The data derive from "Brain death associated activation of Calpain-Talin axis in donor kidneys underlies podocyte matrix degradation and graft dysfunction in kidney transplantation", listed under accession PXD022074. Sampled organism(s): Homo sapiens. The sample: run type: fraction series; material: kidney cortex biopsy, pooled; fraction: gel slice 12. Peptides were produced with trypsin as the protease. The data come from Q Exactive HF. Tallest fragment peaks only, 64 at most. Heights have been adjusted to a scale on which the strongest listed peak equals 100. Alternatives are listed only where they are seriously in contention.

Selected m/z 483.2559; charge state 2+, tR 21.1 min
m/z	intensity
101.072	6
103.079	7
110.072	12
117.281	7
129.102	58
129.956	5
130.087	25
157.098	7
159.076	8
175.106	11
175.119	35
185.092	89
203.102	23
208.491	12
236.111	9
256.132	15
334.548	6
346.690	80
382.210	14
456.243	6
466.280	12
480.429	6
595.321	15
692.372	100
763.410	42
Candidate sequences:
  TTAPEKYR: 0.99
PTMs: none | Explained intensity: 71% | Order not shown by the fragments: K6-Y7
Peak assignments: 692.372 [y5+], 185.092 [b2-H2O+], 346.690 [y5++], 763.410 [y6+], 175.119 [y1+], 203.102 [b2+], 256.132 [b3-H2O+], 595.321 [y4+], 382.210 [y6++], 466.280 [y3+], 175.106 [a2+]